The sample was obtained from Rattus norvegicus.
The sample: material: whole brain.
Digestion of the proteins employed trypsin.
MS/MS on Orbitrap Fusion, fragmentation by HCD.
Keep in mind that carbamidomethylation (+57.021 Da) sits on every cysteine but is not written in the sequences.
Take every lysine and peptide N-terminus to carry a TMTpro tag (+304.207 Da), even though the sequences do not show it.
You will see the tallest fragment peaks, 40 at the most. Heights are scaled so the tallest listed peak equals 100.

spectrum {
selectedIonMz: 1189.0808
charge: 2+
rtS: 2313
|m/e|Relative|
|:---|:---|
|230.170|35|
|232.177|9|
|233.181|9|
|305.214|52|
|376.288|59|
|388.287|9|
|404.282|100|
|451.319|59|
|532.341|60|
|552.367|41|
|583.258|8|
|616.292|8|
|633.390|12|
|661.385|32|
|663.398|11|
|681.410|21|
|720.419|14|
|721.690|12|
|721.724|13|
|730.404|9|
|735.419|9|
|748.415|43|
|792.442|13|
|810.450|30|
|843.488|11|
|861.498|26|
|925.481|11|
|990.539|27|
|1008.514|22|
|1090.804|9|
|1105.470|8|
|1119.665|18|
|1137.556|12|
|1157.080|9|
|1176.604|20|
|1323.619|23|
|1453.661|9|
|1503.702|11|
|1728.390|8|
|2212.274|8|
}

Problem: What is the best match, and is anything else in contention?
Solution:
  VQESLEGEEM[Oxidation]DEETK, 0.99

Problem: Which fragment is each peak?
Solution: [(305.214, "whole tag"), (376.288, "a1"), (404.282, "b1"), (451.319, "y1"), (532.341, "b2"), (552.367, "y2"), (633.390, "a3"), (661.385, "b3"), (663.398, "y3-H2O"), (681.410, "y3"), (720.419, "a4"), (730.404, "b4-H2O"), (748.415, "b4"), (792.442, "y4-H2O"), (810.450, "y4"), (843.488, "b5-H2O"), (861.498, "b5"), (925.481, "y5"), (990.539, "b6"), (1008.514, "y6-CH4SO"), (1137.556, "y7-CH4SO"), (1157.080, "precursor-CH4SO++"), (1176.604, "b8"), (1323.619, "y9-CH4SO"), (1503.702, "b11-CH4SO")]

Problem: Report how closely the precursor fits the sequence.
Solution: Compared with the calculated m/z (1189.0823), the error amounts to -1.2 ppm.

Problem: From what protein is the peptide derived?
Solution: Zinc finger FYVE domain-containing protein 1 (Zfyve1, D4A3T4), residues 126 to 140.

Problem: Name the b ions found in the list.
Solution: b1, b2, b3, b4, b5, b6 and b8.